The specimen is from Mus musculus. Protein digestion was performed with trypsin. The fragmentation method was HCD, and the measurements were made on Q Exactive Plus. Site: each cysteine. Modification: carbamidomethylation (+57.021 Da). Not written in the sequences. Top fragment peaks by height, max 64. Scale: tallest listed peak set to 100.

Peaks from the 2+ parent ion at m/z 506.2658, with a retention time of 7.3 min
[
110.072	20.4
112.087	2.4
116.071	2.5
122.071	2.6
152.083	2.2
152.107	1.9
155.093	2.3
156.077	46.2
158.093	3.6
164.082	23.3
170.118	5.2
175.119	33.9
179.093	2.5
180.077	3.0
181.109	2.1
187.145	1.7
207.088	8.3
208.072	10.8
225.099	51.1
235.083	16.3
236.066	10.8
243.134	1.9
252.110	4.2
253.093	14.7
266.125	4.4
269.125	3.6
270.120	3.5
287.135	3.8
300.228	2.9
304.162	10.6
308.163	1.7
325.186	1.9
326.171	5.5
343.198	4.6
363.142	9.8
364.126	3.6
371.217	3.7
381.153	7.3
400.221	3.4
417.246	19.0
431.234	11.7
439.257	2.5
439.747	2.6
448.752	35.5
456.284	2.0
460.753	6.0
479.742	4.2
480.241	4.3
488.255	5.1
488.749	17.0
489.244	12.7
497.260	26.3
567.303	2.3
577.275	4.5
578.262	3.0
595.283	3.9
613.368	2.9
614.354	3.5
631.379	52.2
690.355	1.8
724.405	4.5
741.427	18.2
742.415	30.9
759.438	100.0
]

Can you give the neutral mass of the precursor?
Neutral mass = 2 × (m/z − 1.00728) = 1010.517 Da.

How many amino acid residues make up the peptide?
Length: 7 residues.

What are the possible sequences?
DHQK[hydroxyisobutyryl]LER
Estimated probability: 0.90

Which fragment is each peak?
| m/z | ion |
|---|---|
| 110.072 | H immonium |
| 112.087 | R-NH3 immonium |
| 158.093 | y1-NH3 |
| 175.119 | y1 |
| 225.099 | a2 |
| 235.083 | b2-H2O |
| 243.134 | int(LE) |
| 253.093 | b2 |
| 266.125 | int(HQ) |
| 287.135 | y2-NH3 |
| 304.162 | y2 |
| 343.198 | int(QK[hydroxyisobutyryl]) |
| 363.142 | b3-H2O |
| 364.126 | b3-NH3 |
| 371.217 | y5-H2O++ |
| 381.153 | b3 |
| 400.221 | y3-NH3 |
| 417.246 | y3 |
| 439.747 | y6-H2O++ |
| 448.752 | y6++ |
| 456.284 | int(QK[hydroxyisobutyryl]L) |
| 497.260 | precursor-H2O++ |
| 577.275 | b4-H2O |
| 578.262 | b4-NH3 |
| 595.283 | b4 |
| 613.368 | y4-H2O |
| 614.354 | y4-NH3 |
| 631.379 | y4 |
| 690.355 | b5-H2O |
| 741.427 | y5-H2O |
| 742.415 | y5-NH3 |
| 759.438 | y5 |